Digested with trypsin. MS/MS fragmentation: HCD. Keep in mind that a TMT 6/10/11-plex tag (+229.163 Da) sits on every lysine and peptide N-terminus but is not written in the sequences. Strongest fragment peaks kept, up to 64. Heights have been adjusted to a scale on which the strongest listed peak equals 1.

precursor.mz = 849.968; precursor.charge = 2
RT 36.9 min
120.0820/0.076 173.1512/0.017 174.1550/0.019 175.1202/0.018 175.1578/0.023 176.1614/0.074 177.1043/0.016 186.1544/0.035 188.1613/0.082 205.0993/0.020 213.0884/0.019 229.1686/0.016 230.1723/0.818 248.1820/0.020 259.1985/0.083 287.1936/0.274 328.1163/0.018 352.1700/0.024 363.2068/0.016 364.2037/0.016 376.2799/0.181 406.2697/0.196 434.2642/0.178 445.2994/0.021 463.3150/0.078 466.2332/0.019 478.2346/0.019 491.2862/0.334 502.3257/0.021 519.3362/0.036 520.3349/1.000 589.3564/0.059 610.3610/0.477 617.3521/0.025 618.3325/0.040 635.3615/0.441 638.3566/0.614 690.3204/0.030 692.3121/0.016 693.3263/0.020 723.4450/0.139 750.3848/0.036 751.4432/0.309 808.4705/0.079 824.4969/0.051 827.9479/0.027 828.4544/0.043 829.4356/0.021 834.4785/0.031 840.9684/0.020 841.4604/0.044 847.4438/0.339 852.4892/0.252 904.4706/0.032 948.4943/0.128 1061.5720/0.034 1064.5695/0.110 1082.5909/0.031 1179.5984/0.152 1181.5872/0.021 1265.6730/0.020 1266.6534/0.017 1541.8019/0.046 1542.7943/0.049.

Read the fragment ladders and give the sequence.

In neutral form, the 2+ precursor at m/z 849.968 has a mass of 1697.921 Da.

y fragments, read from the C-terminus, starting with one water and one proton (19.018):
y1 376.2799: +357.2621 = K(+229.16)
y2 463.3150: +87.0351 = S
y3 520.3349: +57.0199 = G
y4 635.3615: +115.0266 = D
y5 750.3848: +115.0233 = D
y6 847.4438: +97.0590 = P
y7 948.4943: +101.0505 = T
y8 1061.5720: +113.0777 = L/I
y10 1265.6730: +204.1010 = a gap consistent with F + G
What is left from the last y ion to MH+: 433.26 = a gap consistent with F + G, after taking off the terminal +229.16

b series, read from the N-terminus, starting from a proton (1.007):
b1 287.1936: +286.1863 = G with the terminal +229.16
b2 434.2642: +147.0706 = F
b3 491.2862: +57.0220 = G
b4 638.3566: +147.0704 = F
b5 751.4432: +113.0866 = L/I
b6 852.4892: +101.0460 = T
b8 1064.5695: +212.0803 = a gap consistent with D + P
b9 1179.5984: +115.0289 = D
From the last b ion to the whole peptide (MH+ - H2O): 501.32 = a gap that this step does not resolve

Peptide matched to the spectrum: GFGFITPDDGSK, computed mass 1697.903 Da. Telling L from I takes more than these masses.

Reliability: very strong
Fragment matches: 376.2799 y1 +K, 463.3150 y2 +S, 520.3349 y3 +G, 635.3615 y4 +D, 750.3848 y5 +D, 847.4438 y6 +P, 948.4943 y7 +T, 1061.5720 y8 +I, 1265.6730 y10 +GF, 287.1936 b1 +G, 434.2642 b2 +F, 491.2862 b3 +G, 638.3566 b4 +F, 751.4432 b5 +I, 852.4892 b6 +T, 1064.5695 b8 +PD, 1179.5984 b9 +D, 445.2994 y2-H2O, 502.3257 y3-H2O, 617.3521 y4-H2O, 618.3325 y4-NH3, 829.4356 y6-H2O, 466.2332 y7-NH3^2+, 834.4785 b6-H2O, 259.1985 a1, 406.2697 a2, 610.3610 a4, 723.4450 a5, 824.4969 a6, 840.9684 precursor-H2O^2+, 841.4604 precursor-NH3^2+, 177.1043 int FG-CO, 205.0993 int FG, 213.0884 int PD, 328.1163 int PDD, 352.1700 int FGF, 120.0820 immonium F, 230.1723 tag ion